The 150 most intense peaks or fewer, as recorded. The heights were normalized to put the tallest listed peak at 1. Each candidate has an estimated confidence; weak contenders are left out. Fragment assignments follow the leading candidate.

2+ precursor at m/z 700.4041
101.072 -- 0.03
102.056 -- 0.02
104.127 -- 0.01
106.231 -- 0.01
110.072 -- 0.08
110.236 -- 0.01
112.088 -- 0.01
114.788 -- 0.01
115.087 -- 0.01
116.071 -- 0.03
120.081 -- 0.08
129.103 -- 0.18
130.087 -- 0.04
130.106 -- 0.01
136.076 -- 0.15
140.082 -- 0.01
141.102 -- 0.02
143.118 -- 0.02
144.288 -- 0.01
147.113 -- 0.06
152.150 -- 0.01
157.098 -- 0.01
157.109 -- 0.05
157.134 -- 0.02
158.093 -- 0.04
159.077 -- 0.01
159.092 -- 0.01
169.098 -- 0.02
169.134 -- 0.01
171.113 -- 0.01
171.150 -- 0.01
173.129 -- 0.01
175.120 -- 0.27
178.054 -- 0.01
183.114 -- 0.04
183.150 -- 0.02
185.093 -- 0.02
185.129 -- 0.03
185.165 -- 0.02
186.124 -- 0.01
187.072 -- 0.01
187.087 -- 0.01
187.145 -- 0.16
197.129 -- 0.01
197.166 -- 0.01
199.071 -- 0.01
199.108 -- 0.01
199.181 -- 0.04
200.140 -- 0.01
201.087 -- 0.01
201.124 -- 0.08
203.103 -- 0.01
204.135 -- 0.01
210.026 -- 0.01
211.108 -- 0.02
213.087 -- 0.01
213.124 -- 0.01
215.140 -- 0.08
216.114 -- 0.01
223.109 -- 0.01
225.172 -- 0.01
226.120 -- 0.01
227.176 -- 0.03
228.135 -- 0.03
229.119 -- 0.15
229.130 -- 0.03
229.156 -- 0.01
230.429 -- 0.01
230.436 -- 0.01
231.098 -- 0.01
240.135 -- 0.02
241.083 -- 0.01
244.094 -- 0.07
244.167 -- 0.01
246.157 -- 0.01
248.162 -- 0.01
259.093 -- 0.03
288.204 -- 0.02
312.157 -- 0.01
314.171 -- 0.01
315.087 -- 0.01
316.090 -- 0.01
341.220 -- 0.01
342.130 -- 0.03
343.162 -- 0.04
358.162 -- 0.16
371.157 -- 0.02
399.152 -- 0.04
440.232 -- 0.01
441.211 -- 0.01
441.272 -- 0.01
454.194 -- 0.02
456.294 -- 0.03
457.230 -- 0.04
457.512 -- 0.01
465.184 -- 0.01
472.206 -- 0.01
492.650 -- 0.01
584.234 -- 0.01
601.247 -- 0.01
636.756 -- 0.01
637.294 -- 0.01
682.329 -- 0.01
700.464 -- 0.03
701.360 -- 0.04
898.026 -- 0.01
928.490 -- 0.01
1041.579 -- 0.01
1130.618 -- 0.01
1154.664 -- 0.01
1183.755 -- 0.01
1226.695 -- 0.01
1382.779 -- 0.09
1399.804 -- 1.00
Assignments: 112.09 is Imm-R-NH3 | 157.11 is y1-H2O | 158.09 is y1-NH3 | 175.12 is y1 | 229.13 is y2-NH3 | 246.16 is y2 | 928.49 is b8 | 1041.58 is b9 | 1130.62 is y10 | 1154.66 is b10 | 1226.70 is y11-NH3 | 1399.80 is parent
Call: RIALTD[+57.0215]NSLIAR
Conf.: 30%
Measured neutral mass: 1398.794 Da

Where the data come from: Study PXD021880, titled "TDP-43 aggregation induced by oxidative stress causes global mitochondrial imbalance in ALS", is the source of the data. Sample from Mus musculus. The sample was digested using trypsin. Acquisition was done on Q Exactive HF. Where isotope peaks gave a fragment's charge, it was converted to its singly charged m/z.